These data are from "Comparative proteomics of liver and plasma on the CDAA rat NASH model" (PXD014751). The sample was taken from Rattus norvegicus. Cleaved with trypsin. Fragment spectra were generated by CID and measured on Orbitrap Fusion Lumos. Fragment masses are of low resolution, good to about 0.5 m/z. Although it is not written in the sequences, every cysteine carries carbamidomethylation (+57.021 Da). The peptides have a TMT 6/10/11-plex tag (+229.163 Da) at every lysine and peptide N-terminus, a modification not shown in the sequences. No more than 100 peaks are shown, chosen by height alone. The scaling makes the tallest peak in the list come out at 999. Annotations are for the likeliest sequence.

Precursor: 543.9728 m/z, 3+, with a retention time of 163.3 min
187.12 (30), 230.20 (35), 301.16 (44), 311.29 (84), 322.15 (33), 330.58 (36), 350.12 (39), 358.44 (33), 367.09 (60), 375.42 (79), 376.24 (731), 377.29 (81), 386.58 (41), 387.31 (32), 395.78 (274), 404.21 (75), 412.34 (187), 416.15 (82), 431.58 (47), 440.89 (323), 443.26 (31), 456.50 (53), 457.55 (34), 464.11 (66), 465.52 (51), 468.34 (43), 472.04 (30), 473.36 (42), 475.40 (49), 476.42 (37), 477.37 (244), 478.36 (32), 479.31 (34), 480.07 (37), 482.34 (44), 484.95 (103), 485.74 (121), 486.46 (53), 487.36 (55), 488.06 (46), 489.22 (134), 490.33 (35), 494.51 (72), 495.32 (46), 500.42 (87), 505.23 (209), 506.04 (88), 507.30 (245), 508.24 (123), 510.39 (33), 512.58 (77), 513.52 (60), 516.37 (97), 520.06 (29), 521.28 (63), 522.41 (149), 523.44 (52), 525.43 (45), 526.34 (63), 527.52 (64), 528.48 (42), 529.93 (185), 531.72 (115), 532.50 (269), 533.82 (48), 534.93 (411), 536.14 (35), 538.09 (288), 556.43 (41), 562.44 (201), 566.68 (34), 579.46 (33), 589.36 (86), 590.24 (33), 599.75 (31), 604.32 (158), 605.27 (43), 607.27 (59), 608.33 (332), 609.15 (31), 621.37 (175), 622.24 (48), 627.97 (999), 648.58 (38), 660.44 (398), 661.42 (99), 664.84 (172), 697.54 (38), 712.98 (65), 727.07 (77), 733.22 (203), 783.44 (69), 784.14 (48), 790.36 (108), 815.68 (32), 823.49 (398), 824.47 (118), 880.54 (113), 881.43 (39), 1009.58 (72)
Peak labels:
y1	376.24
y2	507.30
y3	621.37
y3^2	311.29
y6^2	485.74
y7^2	521.28
b3	589.36
b4	660.44
b5	823.49
b5^2	412.34
b6	880.54
b6^2	440.89
b7	1009.58
b7^2	505.23
b9^2	627.97
y2-H2O	489.22
y3-NH3	604.32
y5-NH3	790.36
parent-H2O^3	538.09
b3 isotope	590.24
y3-NH3 isotope	605.27
y3 isotope	622.24
b4 isotope	661.42
b5 isotope	824.47
b6 isotope	881.43
Potential peptides:
#1 FIVAYGENMK [secure]
Mods: only the fixed ones; Calculated monoisotopic mass: 1628.9002 Da; Matched intensity: 47%; From protein: Thiol S-methyltransferase TMT1B (Tmt1b, Q562C4); Location: 122-131; Organism: Rattus norvegicus; Neutral mass: 1628.897 Da; Order not fixed by the main ion series: F1-V3